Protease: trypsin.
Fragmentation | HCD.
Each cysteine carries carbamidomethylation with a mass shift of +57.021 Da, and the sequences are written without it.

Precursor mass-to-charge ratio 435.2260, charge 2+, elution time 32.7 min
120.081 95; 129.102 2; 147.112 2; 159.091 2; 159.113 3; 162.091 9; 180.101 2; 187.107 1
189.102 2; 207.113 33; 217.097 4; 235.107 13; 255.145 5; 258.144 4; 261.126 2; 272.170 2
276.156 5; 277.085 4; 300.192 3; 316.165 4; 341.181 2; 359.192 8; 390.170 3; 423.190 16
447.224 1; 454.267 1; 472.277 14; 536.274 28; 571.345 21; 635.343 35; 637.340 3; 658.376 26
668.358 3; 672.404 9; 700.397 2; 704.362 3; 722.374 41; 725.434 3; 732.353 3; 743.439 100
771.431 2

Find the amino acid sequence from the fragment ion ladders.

The precursor at m/z 435.2260, charge 2+, has a neutral mass of 868.437 Da.

Here is the y series, read from the C-terminus and starting from water plus a proton (19.018):
y1 147.112: +128.094 = K
y2 276.156: +129.044 = E
y3 423.190: +147.034 = M(+15.99)
y4 536.274: +113.084 = L/I
y5 635.343: +99.069 = V
y6 722.374: +87.031 = S
Last y ion to MH+: 147.07 = F

The match is the peptide FSVLM(+15.99)EK. Its calculated mass is 868.436 Da. The mass differences alone cannot distinguish L from I.

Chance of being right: 99%
Matched peaks: 147.112: y1 | 276.156: y2 | 423.190: y3 | 536.274: y4 | 635.343: y5 | 722.374: y6 | 235.107: b2 | 129.102: y1-H2O | 258.144: y2-H2O | 359.192: y3-CH4SO | 472.277: y4-CH4SO | 571.345: y5-CH4SO | 658.376: y6-CH4SO | 704.362: y6-H2O | 217.097: b2-H2O | 316.165: b3-H2O | 207.113: a2 | 159.113: internal-SV-CO | 187.107: internal-SV | 261.126: internal-LM(+15.99) | 277.085: internal-M(+15.99)E | 300.192: internal-SVL | 390.170: internal-LM(+15.99)E | 447.224: internal-SVLM(+15.99) | 120.081: imm F